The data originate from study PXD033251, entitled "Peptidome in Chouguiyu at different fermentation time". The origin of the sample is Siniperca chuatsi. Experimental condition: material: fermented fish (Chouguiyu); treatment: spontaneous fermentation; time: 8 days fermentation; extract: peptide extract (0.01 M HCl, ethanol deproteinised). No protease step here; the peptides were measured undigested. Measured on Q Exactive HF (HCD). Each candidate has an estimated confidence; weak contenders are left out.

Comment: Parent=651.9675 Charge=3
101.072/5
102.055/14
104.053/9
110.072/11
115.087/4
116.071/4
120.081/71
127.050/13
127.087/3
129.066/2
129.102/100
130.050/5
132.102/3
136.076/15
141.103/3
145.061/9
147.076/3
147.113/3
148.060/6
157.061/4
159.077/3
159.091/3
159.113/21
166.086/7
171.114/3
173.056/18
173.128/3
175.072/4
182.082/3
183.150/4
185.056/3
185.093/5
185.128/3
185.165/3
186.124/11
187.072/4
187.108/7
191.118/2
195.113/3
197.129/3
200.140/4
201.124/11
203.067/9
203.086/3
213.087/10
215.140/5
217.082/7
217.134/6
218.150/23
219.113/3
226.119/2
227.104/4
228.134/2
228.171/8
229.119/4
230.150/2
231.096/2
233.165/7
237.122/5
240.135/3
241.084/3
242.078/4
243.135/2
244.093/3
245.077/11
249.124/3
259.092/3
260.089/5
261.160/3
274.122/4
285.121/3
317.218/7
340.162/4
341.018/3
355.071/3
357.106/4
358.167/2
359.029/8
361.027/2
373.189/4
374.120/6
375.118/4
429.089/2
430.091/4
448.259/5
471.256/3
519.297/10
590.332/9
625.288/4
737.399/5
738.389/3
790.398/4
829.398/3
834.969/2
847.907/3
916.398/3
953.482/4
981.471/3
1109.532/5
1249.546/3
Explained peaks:
mz,ion
102.06,imm. E
104.05,imm. M
120.08,imm. F
145.06,a2
159.11,y3^2+
173.06,b2
200.14,y2-H2O
201.12,y2-NH3
218.15,y2
242.08,b3-H2O
244.09,int(GAD)
260.09,b3
274.12,int(AAM)
317.22,y3
357.11,b4-H2O
373.19,int(AAMV)
375.12,b4
448.26,y4
519.30,y5
590.33,y6
737.40,y7
790.40,y16^2+
847.91,y17^2+
981.47,y9
1109.53,y11
Suggested sequence: GDSDGDGKIGADEFAAMVKA (99%)
Molecular formula: C81H128N22O32S; Calculated monoisotopic mass: 1952.8786 Da; Precursor error: +1.1 ppm; Matched intensity: 37%; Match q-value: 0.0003; Protein: Parvalbumin (D2KQG1); Residues: 90-109; Observed mass: 1952.881 Da; Order taken from the database: G1-D2, G5-I9, G10-A11, D12-E13, K19-A20